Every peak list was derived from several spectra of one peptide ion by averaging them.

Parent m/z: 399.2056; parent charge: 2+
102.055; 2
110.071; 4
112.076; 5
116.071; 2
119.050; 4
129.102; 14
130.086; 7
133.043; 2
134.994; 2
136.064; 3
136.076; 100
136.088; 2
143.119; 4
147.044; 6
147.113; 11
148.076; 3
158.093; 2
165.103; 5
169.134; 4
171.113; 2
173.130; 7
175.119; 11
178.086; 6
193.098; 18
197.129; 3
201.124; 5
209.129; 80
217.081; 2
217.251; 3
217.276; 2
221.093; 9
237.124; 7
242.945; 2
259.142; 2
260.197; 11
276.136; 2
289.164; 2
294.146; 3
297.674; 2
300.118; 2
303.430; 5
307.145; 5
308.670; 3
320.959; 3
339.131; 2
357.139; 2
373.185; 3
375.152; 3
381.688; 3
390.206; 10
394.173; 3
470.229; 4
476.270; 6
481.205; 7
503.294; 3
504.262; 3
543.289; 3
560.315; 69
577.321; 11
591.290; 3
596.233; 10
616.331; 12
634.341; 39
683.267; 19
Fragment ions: 102.055 [immonium E], 129.102 [y1-H2O], 130.086 [y1-NH3], 136.076 [immonium Y], 147.113 [y1], 193.098 [a2], 217.081 [internal-SE], 221.093 [b2], 260.197 [y2], 289.164 [y5^2], 294.146 [a3], 308.670 [y6-H2O^2], 375.152 [internal-GTSE], 390.206 [precursor-H2O^2], 476.270 [y4], 577.321 [y5], 616.331 [y6-H2O], 634.341 [y6]
Interpretation: YGTSELK
Probability correct: 99%
Runners-up: none
Elemental formula: C35H56N8O13
Monoisotopic mass: 796.3967 Da
Bonds covered: 5 of 6
Source protein: Colicin I receptor (cirA, P17315)
Organism: Escherichia coli

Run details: The sample was taken from Escherichia coli. Fragmentation was done with HCD.